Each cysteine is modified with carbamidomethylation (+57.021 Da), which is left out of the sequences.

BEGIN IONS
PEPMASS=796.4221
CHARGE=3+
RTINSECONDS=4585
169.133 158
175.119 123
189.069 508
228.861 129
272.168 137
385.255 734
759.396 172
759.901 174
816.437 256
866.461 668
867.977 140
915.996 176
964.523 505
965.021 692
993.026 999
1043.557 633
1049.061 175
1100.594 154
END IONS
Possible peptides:
1. GMLTGPVTILNWSFVRDDLPR, probability 99%
PTMs: none | Error: -0.9 ppm | Explained intensity: 85% | Protein: 5-methyltetrahydropteroyltriglutamate--homocysteine methyltransferase (metE, Q9AAW1) | Location: 574-594 | Taxon: Caulobacter vibrioides | Measured neutral mass: 2386.244 Da
Peaks accounted for: y_17²⁺ at 993.026 | y_3 at 385.255 | y_16²⁺ isotope at 965.021 | y_14²⁺ at 866.461 | y_18²⁺ at 1043.557 | b_2 at 189.069 | y_16²⁺ at 964.523 | y_15²⁺ at 915.996 | y_12²⁺ isotope at 759.901 | y_12²⁺ at 759.396 | y_2 at 272.168 | y_1 at 175.119

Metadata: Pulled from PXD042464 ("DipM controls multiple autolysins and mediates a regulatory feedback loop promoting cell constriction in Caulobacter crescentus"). Sample origin: Caulobacter vibrioides. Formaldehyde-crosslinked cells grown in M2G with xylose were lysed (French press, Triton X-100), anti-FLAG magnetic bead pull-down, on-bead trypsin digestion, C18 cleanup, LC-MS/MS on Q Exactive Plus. Sample conditions: strain: NA1000 derivative; material: cells; extract: anti-FLAG co-immunoprecipitation after formaldehyde crosslinking. The sample was digested using trypsin. Acquisition details: instrument Q Exactive Plus, fragmentation HCD.